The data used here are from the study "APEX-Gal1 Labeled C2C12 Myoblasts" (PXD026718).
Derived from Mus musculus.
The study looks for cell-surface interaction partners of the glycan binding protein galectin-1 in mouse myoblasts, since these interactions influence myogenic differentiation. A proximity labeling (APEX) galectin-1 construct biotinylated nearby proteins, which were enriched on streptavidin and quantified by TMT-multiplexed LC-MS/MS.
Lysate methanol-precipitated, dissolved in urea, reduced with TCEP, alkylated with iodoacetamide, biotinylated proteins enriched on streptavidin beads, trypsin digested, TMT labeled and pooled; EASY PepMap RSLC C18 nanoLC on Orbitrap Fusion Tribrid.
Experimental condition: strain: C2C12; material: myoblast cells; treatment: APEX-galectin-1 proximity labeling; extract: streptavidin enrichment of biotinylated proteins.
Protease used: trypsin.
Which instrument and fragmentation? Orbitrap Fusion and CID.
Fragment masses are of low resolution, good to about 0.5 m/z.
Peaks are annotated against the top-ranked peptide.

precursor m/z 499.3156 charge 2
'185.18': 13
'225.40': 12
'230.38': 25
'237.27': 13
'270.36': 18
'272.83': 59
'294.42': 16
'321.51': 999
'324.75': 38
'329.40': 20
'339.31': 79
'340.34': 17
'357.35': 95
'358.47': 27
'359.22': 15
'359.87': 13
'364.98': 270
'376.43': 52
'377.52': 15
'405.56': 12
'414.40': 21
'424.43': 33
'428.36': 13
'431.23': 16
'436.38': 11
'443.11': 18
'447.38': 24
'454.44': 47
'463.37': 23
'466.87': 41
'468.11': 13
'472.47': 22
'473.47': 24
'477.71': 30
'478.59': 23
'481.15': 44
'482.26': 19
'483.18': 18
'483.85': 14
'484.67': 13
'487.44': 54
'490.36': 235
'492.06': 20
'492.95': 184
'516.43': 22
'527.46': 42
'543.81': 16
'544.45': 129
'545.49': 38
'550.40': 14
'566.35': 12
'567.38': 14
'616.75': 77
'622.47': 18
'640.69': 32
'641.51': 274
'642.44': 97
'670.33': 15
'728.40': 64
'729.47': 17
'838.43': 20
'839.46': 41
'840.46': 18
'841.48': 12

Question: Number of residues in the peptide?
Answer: Residues: 8.

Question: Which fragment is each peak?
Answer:
* 376.43 = y1 +K(tmt)
* 447.38 = y2 +A
* 544.45 = y3 +P
* 641.51 = y4 +P
* 321.51 = y4++
* 364.98 = y5++ +S
* 414.40 = y6++ +V
* 357.35 = b4
* 454.44 = b5 +P
* 527.46 = y3-NH3
* 339.31 = b4-H2O
* 329.40 = a4
* 490.36 = parent-H2O++
* 358.47 = b4 iso1
* 377.52 = y1 iso1
* 545.49 = y3 iso1
* 642.44 = y4 iso1

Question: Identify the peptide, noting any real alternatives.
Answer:
#1 IGVSPPAK(tmt): 99%

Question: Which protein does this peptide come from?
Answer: Serine protease 23 (Prss23, Q9D6X6), residues 262 to 269.

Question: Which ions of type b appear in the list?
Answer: b4 and b5.